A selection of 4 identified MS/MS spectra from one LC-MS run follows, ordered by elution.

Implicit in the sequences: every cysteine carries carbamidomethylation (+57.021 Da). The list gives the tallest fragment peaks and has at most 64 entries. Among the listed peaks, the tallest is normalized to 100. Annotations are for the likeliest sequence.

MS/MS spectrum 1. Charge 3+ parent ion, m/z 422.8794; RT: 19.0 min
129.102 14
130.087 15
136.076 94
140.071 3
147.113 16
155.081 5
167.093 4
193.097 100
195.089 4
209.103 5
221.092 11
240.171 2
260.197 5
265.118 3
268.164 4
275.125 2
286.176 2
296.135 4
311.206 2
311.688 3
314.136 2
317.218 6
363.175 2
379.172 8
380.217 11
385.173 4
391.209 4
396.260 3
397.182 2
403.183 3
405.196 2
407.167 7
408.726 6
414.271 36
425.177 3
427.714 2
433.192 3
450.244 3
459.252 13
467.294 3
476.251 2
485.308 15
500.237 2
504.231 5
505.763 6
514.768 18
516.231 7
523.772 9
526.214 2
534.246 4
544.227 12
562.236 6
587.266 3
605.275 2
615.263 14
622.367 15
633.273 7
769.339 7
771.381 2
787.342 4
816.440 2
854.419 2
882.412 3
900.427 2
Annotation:
- y(1) +K, 147.113
- y(2) +L, 260.197
- y(3) +G, 317.218
- y(4) +P, 414.271
- y(5) +A, 485.308
- y(6) +H, 622.367
- y(6)²⁺, 311.688
- y(7)²⁺ +H, 380.217
- y(8) +G, 816.440
- y(8)²⁺, 408.726
- y(9)²⁺ +T, 459.252
- y(10)²⁺ +E, 523.772
- b(2) +GY, 221.092
- y(1)-H2O, 129.102
- y(1)-NH3, 130.087
- y(4)-H2O, 396.260
- y(9)-H2O²⁺, 450.244
- y(10)-H2O²⁺, 514.768
- a(2), 193.097
- PG internal, 155.081
- GH-CO internal, 167.093
- GH internal, 195.089
- HA internal, 209.103
- PGL internal, 268.164
- HH internal, 275.125
- TGH internal, 296.135
- HAPG internal, 363.175
- GHHA internal, 403.183
- ETGH internal, 425.177
- TGHH internal, 433.192
- imm(Y), 136.076
Proposed sequence: GYETGHHAPGLK [0.99]
Mods: none
Share of listed intensity explained: 76%
Order not shown by the fragments: G1-Y2

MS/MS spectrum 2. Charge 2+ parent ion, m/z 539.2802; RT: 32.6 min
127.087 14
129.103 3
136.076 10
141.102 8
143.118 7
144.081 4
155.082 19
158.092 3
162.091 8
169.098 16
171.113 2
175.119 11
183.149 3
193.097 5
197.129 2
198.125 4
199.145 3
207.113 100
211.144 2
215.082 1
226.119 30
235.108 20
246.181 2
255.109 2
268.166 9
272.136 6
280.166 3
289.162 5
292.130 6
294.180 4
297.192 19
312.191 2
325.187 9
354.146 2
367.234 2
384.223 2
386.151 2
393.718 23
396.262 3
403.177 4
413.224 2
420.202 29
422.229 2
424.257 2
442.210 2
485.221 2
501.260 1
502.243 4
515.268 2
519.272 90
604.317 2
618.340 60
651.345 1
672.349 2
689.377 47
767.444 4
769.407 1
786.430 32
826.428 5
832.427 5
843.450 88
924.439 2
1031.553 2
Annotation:
- y(1) +R, 175.119
- y(2) +N, 289.162
- y(3) +M, 420.202
- y(4) +V, 519.272
- y(5) +V, 618.340
- y(6) +A, 689.377
- y(7) +P, 786.430
- y(7)²⁺, 393.718
- y(8) +G, 843.450
- y(8)²⁺, 422.229
- b(2) +SF, 235.108
- b(3) +G, 292.130
- y(1)-NH3, 158.092
- y(2)-NH3, 272.136
- y(3)-NH3, 403.177
- y(4)-H2O, 501.260
- y(4)-NH3, 502.243
- y(6)-NH3, 672.349
- y(7)-NH3, 769.407
- y(8)-NH3, 826.428
- b(5)-H2O, 442.210
- a(2), 207.113
- GP-CO internal, 127.087
- PA-CO internal, 141.102
- AV-CO internal, 143.118
- GP internal, 155.082
- PA internal, 169.098
- AV internal, 171.113
- VV internal, 199.145
- GPA internal, 226.119
- PAV internal, 268.166
- GPAV internal, 325.187
- PAVV internal, 367.234
Proposed sequence: SFGPAVVMNR [0.99]
Mods: none
Share of listed intensity explained: 86%
Order not shown by the fragments: S1-F2

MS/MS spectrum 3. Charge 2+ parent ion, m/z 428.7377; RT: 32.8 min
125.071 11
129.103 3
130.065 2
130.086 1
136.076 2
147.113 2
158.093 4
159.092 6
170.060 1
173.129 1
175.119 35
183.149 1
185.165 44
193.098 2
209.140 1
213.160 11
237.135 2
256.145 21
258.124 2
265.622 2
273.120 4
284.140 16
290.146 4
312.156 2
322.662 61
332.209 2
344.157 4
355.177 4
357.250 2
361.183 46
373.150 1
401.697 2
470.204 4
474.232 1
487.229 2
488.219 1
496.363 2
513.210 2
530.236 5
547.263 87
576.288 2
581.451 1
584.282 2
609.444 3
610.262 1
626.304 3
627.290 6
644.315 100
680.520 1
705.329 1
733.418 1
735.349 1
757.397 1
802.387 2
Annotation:
- y(1) +R, 175.119
- y(2) +D, 290.146
- y(3) +A, 361.183
- y(4) +W, 547.263
- y(5) +P, 644.315
- y(5)²⁺, 322.662
- y(6) +L, 757.397
- b(2) +VL, 213.160
- y(1)-NH3, 158.093
- y(2)-NH3, 273.120
- y(3)-NH3, 344.157
- y(4)-NH3, 530.236
- y(4)-NH3²⁺, 265.622
- y(5)-H2O, 626.304
- y(5)-NH3, 627.290
- a(2), 185.165
- PW-CO internal, 256.145
- WA internal, 258.124
- PW internal, 284.140
- PWA internal, 355.177
- WAD internal, 373.150
- PWAD internal, 470.204
- imm(W), 159.092
Proposed sequence: VLPWADR [0.99]
Mods: none
Share of listed intensity explained: 88%
Order not shown by the fragments: none

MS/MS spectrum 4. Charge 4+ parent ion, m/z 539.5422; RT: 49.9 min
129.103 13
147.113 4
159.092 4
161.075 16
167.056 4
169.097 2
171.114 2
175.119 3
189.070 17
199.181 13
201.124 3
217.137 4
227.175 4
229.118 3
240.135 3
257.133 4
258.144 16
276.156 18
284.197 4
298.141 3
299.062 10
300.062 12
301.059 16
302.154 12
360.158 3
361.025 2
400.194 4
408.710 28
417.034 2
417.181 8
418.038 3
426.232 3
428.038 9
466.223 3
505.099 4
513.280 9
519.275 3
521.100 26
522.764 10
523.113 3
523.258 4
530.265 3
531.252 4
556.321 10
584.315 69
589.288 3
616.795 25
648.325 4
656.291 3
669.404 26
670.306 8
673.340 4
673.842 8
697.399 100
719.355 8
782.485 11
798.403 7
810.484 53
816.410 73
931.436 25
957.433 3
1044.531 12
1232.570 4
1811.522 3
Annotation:
- y(1) +K, 147.113
- y(2) +E, 276.156
- y(4) +KD, 519.275
- y(5) +E, 648.325
- y(6) +A, 719.355
- y(7) +P, 816.410
- y(7)²⁺, 408.710
- y(8) +D, 931.436
- y(8)²⁺, 466.223
- y(9) +L, 1044.531
- y(9)²⁺, 522.764
- y(11) +GM, 1232.570
- y(11)²⁺, 616.795
- y(12)²⁺ +L, 673.340
- b(3) +NRE, 400.194
- b(4) +L, 513.280
- b(5) +A, 584.315
- b(6) +I, 697.399
- b(7) +L, 810.484
- b(10)²⁺ +LGM, 556.321
- y(1)-H2O, 129.103
- y(2)-H2O, 258.144
- y(7)-H2O, 798.403
- a(6), 669.404
- a(7), 782.485
- GM-CO internal, 161.075
- PA internal, 169.097
- LG internal, 171.114
- GM internal, 189.070
- IL-CO internal, 199.181
- LD-CO internal, 201.124
- IL internal, 227.175
- LD internal, 229.118
- LLG internal, 284.197
- PAE internal, 298.141
- LGM internal, 302.154
- MLD internal, 360.158
- GMLD internal, 417.181
- PAEK internal, 426.232
- PAEKDE internal, 670.306
Proposed sequence: NRELAILLGMLDPAEKDEK [0.99]
Mods: none
Share of listed intensity explained: 82%
Order not shown by the fragments: N1-E3, G9-M10, K16-D17

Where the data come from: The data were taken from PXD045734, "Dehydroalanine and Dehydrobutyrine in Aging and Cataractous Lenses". The sample was taken from Homo sapiens. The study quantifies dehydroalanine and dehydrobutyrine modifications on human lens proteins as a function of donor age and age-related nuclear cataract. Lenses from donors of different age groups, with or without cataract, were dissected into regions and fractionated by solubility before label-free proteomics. Experimental condition: material: lens fiber cells; extract: urea-insoluble fraction. The protease here was trypsin. Mass spectrometer: Q Exactive. Fragmentation method: HCD.